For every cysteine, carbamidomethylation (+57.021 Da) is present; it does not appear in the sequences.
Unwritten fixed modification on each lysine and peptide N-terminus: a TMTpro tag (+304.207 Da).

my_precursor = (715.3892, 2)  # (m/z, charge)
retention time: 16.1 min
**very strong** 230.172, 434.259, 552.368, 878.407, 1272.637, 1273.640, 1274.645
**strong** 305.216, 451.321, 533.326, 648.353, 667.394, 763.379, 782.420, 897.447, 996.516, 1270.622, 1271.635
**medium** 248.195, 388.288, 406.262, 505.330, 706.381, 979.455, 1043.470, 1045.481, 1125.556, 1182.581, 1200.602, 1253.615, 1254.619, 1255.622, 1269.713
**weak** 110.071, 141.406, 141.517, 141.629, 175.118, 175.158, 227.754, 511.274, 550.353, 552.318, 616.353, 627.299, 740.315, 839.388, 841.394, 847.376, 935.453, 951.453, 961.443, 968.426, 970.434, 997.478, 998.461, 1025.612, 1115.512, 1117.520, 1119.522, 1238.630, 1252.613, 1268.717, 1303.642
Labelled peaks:
  451.321 y1 +K
  552.368 y2 +T
  667.394 y3 +D
  782.420 y4 +D
  897.447 y5 +D
  996.516 y6 +V
  434.259 b1 +E
  533.326 b2 +V
  648.353 b3 +D
  763.379 b4 +D
  878.407 b5 +D
  979.455 b6 +T
  961.443 b6-H2O
  406.262 a1
  505.330 a2
  951.453 a6
  706.381 prec-H2O++
  305.216 cleaved tag
Match: EVDDDTK
Match confidence: 0.99
Other contenders: nothing close
Elemental formula: C48[13C]14H102N10[15N]4O23 | Matched intensity: 46% | Protein match: Sushi domain-containing protein 5 (SUSD5, O60279) | Protein positions: 309-315 | Taxon: Homo sapiens | Measured neutral mass: 1428.764 Da | Order not shown by the fragments: none

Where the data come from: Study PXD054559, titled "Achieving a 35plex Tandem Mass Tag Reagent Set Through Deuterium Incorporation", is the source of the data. Material from Homo sapiens was analysed. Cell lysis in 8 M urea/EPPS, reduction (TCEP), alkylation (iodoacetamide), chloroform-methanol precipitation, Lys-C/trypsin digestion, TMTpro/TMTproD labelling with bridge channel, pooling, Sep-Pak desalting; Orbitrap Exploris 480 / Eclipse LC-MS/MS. The sample: material: cells. The protease here was trypsin. Fragmentation = HCD.